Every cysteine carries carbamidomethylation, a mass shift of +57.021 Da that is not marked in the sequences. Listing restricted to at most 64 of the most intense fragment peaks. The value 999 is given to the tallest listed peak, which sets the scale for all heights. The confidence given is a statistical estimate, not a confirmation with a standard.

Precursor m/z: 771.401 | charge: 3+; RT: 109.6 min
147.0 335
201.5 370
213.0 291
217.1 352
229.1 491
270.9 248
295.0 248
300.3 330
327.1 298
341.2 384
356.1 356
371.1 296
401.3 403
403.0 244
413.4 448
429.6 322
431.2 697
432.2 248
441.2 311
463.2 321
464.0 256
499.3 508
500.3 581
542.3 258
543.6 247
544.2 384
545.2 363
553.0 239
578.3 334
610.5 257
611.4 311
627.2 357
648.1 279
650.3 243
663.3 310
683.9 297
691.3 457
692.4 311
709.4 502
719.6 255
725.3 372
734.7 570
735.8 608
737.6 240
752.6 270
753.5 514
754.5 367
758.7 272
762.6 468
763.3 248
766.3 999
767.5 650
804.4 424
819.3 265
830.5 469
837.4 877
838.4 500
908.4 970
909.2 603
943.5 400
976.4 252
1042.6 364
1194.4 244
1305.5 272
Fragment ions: 147.0: y1, 463.2: y4, 610.5: y5, 709.4: y6, 766.3: y7, 837.4: y8, 908.4: y9, 1042.6: y20(2+), 229.1: b2, 431.2: b4, 544.2: b5, 804.4: b7, 1305.5: b12, 976.4: b19(2+), 819.3: y8-18 or y16-18(2+), 432.2: b4 iso1, 838.4: y8 iso1, 909.2: y9 iso1
Match: LDMAILFSEVDAVAAGVFTTNK
Reliability: high
Formula: C104H166N24O33S
Theoretical neutral mass: 2311.1770 Da
Matched intensity: 35%
Organism: Filifactor alocis
Measured neutral mass: 2311.181 Da

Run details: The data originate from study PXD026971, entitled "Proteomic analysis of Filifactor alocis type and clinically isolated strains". The biological source of the sample is Filifactor alocis. Conditions of this sample: material: cells; medium: fastidious anaerobe agar; time: 3 days; extract: tryptic digest (PreOmics iST). The peptides come from proteins digested with trypsin. Run on Orbitrap Fusion, fragmented with HCD. Fragment tolerance: 0.5 m/z.